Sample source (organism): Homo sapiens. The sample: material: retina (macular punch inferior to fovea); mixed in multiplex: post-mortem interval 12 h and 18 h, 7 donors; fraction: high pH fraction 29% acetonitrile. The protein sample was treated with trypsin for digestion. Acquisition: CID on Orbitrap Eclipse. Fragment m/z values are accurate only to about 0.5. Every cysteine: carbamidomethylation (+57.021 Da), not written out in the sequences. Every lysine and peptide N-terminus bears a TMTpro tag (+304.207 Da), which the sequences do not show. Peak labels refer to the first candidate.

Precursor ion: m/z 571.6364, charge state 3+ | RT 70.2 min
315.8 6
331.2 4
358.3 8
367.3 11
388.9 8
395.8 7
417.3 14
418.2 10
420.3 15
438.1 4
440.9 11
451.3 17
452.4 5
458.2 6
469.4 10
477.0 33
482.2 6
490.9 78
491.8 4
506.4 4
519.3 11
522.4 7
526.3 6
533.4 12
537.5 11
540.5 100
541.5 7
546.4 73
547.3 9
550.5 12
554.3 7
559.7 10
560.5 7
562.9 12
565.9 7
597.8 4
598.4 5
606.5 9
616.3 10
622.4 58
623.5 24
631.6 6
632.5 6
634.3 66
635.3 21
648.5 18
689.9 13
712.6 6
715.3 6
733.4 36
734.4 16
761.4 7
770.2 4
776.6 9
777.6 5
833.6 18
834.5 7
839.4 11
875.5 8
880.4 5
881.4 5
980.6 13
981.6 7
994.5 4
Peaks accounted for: 540.5 (b8 2+), 490.9 (b7 2+), 546.4 (y10 2+), 634.3 (y5), 622.4 (b3), 733.4 (y6), 623.5 (b3 iso1), 635.3 (y5 iso1), 833.6 (b6), 648.5 (y12 2+ or b10 2+), 734.4 (y6 iso1), 417.3 (b6 2+), 980.6 (b7), 519.3 (y4), 367.3 (y6 2+), 537.5 (y10-H2O 2+), 440.9 (y7 2+), 418.2 (y3), 469.4 (y8 2+), 616.3 (y5-H2O), 776.6 (b5), 834.5 (b6 iso1), 981.6 (b7 iso1), 715.3 (y6-H2O), 712.6 (b11 2+), 777.6 (b5 iso1), 880.4 (y7), 994.5 (y9)
Call: LGFPGGFVDTQDR, confident, 99%
Mods: only the fixed ones
Theoretical neutral mass: 1711.8854 Da
Backbone bonds with an ion: 9 of 12
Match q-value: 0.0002
Protein match: U8 snoRNA-decapping enzyme (NUDT16, Q96DE0)